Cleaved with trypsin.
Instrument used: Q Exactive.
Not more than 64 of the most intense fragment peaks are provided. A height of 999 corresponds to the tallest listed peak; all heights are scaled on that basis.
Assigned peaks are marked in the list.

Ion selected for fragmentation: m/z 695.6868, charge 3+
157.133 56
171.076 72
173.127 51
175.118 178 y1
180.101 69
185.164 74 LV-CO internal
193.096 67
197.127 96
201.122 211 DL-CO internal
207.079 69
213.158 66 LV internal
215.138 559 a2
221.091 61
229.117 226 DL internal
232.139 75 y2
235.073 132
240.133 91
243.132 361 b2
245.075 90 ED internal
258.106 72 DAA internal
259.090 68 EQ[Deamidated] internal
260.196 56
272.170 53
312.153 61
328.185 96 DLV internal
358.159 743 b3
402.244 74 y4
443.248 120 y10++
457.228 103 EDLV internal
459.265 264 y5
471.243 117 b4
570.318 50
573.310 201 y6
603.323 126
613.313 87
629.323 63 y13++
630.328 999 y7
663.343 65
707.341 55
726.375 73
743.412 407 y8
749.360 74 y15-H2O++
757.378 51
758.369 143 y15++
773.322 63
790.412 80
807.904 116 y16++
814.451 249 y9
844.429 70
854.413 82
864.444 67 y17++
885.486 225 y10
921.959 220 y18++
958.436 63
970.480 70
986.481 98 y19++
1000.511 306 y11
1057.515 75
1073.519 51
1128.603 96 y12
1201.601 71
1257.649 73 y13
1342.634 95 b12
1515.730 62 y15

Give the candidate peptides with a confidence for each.
LEDLVEQ[Deamidated]EKDAALGNGGLGR
Estimated probability: 0.95

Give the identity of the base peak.
That's y7 at m/z 630.328, in other words the last 7 residues (GNGGLGR), charge 1+.

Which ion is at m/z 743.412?
m/z 743.412 is identified as y8, representing the last 8 residues (LGNGGLGR), charge 1+.

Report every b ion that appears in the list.
b2, b3, b4 and b12.

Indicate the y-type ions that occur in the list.
y1, y2, y4, y5, y6, y7, y8, y9, y10, y11, y12, y13, y15, y16, y17, y18 and y19.